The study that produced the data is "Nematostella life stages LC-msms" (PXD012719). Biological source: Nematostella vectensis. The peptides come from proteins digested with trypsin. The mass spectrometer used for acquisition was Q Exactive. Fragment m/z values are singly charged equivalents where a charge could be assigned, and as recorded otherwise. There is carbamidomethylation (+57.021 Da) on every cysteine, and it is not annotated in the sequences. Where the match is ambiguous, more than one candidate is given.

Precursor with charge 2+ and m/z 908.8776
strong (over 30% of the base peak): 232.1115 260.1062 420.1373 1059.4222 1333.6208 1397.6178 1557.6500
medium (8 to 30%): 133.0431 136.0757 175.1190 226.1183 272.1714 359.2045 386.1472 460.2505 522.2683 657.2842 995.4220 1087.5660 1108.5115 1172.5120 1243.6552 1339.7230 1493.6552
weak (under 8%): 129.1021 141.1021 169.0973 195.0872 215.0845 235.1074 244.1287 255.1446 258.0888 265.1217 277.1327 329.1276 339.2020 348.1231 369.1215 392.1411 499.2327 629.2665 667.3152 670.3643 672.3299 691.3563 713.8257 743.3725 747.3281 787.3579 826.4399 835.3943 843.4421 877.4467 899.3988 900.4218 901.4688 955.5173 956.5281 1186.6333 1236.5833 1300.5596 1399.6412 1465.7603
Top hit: CVCPQICTM[+15.9949]EYSPR
Probability correct: 0.99
Other possibilities: none
Mods: oxidation on M9
Monoisotopic mass: 1815.7412 Da
Error: -0.3 ppm
Share of listed intensity explained: 75%
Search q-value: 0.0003
Identified fragments: 133.0431 -> a1; 136.0757 -> immonium Y; 175.1190 -> y1; 226.1183 -> internal PQ; 232.1115 -> a2; 255.1446 -> y2-NH3; 258.0888 -> internal CP; 260.1062 -> b2; 272.1714 -> y2; 339.2020 -> internal PQI; 359.2045 -> y3; 386.1472 -> internal CPQ; 392.1411 -> a3; 420.1373 -> b3; 499.2327 -> internal CPQI; 522.2683 -> y4; 835.3943 -> y7-CH4SO; 899.3988 -> y7; 995.4220 -> y8-CH4SO; 1059.4222 -> y8; 1108.5115 -> y9-CH4SO; 1172.5120 -> y9; 1300.5596 -> y10; 1333.6208 -> y11-CH4SO; 1397.6178 -> y11; 1493.6552 -> y12-CH4SO; 1557.6500 -> y12